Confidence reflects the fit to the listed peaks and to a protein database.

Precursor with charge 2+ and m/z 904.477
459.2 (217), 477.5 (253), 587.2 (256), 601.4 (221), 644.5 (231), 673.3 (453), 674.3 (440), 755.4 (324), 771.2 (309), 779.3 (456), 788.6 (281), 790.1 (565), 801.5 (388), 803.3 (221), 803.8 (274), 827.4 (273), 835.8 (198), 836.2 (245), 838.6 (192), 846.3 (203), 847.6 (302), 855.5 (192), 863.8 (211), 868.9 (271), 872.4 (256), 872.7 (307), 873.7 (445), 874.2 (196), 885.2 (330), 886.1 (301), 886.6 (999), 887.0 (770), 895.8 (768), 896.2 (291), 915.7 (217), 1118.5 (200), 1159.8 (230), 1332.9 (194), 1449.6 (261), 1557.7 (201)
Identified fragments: y4-H2O+ (459.2), y4+ (477.5), y6+ (673.3), y14++ (779.3), y7+ (801.5), y15++ (836.2), prec-H2O++ (895.8), y8+ (915.7), b10-NH3+ (1118.5), y14+ (1557.7)
Putative peptide: HITLANNENKPVTNSR
Match confidence: very likely, 90%
Not ruled out: -
PTMs: none
Formula: C75H126N26O26
Monoisotopic mass: 1806.9337 Da
Share of listed intensity explained: 26%
Observed mass: 1806.939 Da
Order not fixed by the main ion series: T3-E8, P11-V12, T13-R16

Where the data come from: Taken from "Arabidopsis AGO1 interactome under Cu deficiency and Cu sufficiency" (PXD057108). Species: Arabidopsis thaliana. Sample details: strain: Col-0; material: seedlings; time: 12 days growth; extract: Strep-Tactin affinity purification of TST-AGO1 complexes. The peptides result from digestion with trypsin. Peptides were fragmented with CID and the spectra were recorded on Orbitrap Fusion. Fragments were measured at unit resolution, so match them within 0.5 m/z.